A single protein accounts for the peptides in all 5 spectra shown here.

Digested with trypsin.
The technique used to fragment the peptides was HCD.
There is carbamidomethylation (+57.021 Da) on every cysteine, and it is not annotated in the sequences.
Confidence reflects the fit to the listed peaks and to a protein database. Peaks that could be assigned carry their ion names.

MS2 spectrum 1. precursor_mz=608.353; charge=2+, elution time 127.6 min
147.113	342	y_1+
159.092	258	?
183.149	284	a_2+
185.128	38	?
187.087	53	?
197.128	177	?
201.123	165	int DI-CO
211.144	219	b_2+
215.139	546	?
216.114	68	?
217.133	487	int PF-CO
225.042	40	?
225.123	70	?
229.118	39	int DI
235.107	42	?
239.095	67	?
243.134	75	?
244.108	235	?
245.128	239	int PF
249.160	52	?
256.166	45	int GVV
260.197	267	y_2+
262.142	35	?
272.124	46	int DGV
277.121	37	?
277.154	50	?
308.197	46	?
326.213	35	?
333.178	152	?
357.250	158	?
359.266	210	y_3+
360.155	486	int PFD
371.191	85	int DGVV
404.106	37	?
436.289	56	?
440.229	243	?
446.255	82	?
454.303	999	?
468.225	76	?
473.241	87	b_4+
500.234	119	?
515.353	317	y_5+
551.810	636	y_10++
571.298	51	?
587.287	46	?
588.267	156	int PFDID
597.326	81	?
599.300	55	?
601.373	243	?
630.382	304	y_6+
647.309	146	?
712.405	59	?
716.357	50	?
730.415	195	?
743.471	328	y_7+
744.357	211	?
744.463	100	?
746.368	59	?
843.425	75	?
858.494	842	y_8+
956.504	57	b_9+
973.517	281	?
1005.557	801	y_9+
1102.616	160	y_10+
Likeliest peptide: LPFDIDGVVIK [99%]

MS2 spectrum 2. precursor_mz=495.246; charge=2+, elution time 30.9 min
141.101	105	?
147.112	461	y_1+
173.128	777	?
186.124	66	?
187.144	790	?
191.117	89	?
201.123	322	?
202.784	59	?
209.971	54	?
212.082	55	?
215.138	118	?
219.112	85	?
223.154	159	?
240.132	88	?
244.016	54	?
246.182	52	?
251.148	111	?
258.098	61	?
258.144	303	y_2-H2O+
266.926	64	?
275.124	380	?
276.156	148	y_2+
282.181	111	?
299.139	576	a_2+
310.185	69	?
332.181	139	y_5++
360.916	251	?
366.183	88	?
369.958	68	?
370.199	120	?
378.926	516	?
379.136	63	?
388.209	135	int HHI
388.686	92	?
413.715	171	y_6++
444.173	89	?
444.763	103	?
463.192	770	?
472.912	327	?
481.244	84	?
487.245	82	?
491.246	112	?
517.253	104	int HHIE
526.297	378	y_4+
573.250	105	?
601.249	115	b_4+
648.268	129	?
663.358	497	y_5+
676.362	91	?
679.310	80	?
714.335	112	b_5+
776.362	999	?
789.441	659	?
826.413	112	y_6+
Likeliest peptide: YYHHIEK [99%]

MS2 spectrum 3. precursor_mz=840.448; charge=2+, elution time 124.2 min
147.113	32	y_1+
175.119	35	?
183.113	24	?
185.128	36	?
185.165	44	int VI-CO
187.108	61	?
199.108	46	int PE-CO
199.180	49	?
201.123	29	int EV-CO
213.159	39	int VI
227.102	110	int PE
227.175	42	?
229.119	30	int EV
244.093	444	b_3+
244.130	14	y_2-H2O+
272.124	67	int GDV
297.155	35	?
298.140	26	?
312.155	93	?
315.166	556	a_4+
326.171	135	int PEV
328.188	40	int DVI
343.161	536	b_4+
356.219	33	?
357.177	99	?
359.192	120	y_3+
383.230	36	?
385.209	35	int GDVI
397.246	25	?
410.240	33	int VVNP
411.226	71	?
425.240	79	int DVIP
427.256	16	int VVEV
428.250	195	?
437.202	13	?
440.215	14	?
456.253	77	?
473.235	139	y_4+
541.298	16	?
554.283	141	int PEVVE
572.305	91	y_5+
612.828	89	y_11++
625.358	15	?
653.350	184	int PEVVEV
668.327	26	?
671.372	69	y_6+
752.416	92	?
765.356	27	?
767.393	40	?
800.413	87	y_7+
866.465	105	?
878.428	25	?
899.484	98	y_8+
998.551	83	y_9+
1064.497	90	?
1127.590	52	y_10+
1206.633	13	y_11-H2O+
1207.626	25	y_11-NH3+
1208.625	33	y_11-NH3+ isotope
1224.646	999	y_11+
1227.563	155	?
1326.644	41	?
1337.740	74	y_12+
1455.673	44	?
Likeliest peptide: AGDVIPEVVEVVNPDK [99%]
Probable second peptide in the scan: ILEVYGELQGEFER (2+, m/z 841.43): y_1+ 175.119, b_2+ 227.175, b_3+ 356.219, y_6+ 765.356, y_9+ 1064.497, y_10+ 1227.563, y_12+ 1455.673

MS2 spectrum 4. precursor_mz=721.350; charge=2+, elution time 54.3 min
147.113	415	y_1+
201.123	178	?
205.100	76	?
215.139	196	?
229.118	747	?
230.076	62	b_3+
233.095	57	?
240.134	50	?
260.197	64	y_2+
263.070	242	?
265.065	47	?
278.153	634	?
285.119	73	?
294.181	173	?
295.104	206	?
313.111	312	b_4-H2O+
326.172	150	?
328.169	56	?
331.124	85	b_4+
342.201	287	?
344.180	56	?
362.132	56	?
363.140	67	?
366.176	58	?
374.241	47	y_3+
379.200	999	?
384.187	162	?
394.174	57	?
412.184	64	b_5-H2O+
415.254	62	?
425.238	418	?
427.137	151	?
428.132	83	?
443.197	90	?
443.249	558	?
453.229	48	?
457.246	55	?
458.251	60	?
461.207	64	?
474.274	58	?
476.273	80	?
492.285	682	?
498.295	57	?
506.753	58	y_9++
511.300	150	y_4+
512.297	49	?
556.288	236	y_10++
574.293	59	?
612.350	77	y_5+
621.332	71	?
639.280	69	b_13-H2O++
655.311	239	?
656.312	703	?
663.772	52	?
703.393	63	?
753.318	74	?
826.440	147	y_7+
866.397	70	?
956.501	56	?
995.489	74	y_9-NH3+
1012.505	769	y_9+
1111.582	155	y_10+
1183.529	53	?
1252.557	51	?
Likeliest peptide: GDGTVGEDVTHNIK [99%]

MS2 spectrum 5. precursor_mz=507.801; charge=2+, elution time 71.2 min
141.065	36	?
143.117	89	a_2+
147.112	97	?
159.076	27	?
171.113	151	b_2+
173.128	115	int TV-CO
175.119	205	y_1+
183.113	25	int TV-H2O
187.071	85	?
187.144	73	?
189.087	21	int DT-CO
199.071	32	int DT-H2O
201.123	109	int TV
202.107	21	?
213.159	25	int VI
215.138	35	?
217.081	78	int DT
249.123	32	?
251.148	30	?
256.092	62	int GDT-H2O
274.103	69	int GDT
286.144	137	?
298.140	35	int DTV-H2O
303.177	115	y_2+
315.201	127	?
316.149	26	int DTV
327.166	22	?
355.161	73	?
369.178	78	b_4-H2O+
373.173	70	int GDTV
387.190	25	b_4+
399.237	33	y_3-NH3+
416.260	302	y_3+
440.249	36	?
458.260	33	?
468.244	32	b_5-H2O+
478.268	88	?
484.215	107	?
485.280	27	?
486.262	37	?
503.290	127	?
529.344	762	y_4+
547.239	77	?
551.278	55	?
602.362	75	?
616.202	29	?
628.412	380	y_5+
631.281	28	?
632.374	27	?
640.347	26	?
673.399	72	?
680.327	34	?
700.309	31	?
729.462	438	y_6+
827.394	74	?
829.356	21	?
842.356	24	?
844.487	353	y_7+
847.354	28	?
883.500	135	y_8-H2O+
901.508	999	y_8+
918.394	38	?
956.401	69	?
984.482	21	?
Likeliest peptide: IGDTVIIQR [99%]

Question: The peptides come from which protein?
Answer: DNA ligase (ligA, Q6MRL9, Bdellovibrio bacteriovorus).

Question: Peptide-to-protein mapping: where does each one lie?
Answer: GDGTVGEDVTHNIK (153-166), YYHHIEK (289-295), LPFDIDGVVIK (300-310), IGDTVIIQR (391-399), AGDVIPEVVEVVNPDK (400-415).

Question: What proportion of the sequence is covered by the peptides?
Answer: The peptides cover 57 of the 684 residues, i.e. 8%.